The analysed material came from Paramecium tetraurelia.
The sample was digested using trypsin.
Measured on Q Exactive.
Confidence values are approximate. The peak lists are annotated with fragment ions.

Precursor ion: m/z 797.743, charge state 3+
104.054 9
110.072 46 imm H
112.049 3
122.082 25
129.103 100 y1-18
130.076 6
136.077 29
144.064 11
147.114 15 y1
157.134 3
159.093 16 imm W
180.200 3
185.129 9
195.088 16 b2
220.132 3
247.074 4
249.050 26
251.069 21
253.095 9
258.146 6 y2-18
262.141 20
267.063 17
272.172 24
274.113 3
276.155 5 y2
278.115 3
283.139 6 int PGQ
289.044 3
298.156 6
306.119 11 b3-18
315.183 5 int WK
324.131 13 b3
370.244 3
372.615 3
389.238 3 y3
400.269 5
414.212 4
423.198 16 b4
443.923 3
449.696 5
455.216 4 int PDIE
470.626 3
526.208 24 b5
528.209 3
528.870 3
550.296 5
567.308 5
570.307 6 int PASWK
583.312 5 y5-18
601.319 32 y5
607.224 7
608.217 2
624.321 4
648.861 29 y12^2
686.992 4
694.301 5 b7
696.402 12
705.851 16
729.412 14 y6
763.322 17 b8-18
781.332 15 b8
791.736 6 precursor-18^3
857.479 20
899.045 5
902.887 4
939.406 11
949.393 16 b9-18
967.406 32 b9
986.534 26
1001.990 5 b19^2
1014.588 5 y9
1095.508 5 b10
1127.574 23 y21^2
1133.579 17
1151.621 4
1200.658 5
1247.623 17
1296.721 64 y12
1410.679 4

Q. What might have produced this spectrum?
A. HGEVCPASWKPGQATIKPDIEK
Estimated confidence: 99%